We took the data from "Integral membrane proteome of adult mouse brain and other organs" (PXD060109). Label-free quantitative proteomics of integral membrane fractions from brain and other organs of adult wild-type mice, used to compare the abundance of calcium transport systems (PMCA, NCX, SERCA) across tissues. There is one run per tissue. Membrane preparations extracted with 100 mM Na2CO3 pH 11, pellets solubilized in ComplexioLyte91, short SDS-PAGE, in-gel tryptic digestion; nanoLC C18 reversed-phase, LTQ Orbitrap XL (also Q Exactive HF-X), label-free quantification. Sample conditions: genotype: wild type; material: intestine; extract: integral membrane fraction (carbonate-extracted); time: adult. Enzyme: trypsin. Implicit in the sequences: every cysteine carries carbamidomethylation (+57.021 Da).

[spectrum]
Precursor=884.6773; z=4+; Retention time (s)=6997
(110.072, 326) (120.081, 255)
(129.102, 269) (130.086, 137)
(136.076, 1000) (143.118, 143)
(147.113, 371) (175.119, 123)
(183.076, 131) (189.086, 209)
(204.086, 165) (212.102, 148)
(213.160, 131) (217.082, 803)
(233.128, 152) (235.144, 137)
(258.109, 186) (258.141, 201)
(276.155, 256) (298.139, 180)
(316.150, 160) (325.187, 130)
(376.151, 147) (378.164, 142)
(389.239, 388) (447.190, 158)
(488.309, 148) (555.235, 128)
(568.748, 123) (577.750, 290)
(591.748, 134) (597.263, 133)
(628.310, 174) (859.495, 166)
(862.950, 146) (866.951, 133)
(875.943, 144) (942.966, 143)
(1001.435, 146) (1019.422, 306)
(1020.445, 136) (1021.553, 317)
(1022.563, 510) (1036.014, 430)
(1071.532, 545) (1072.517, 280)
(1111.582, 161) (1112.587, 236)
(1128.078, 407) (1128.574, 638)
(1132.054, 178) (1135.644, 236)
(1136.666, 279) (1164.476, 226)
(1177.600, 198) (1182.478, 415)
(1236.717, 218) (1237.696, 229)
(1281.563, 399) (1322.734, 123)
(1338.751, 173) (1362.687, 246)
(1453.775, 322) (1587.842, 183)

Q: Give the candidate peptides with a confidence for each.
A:
1. VYDLHGSCSYVLASVCHPKPGDEEFSIVLEK (prob. 99%)

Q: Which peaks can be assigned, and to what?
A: 110.072 = H immonium, 120.081 = F immonium, 129.102 = y1-H2O, 130.086 = y1-NH3, 136.076 = Y immonium, 147.113 = y1, 213.160 = int VL, 235.144 = a2, 258.141 = y2-H2O, 276.155 = y2, 378.164 = b3, 389.239 = y3, 488.309 = y4, 591.748 = b10(2+), 628.310 = b5, 862.950 = y15(2+), 942.966 = y16(2+), 1019.422 = b9, 1036.014 = y18(2+), 1071.532 = y19(2+), 1128.078 = y20(2+), 1128.574 = y20(2+) 13C, 1164.476 = b10-H2O, 1177.600 = y21(2+), 1182.478 = b10, 1281.563 = b11, 1362.687 = y12, 1587.842 = y14

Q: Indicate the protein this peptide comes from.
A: Mucin-2 (Fcgbp, E9Q9C6), residues 2049 to 2079.

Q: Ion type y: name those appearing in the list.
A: y1, y2, y3, y4, y12, y14, y15, y16, y18, y19, y20 and y21.

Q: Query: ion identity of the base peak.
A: The ion Y immonium accounts for m/z 136.076: the immonium ion of tyrosine.

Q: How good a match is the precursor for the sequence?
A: Taking 884.6773 as the calculated m/z, the error equals 0.0 ppm.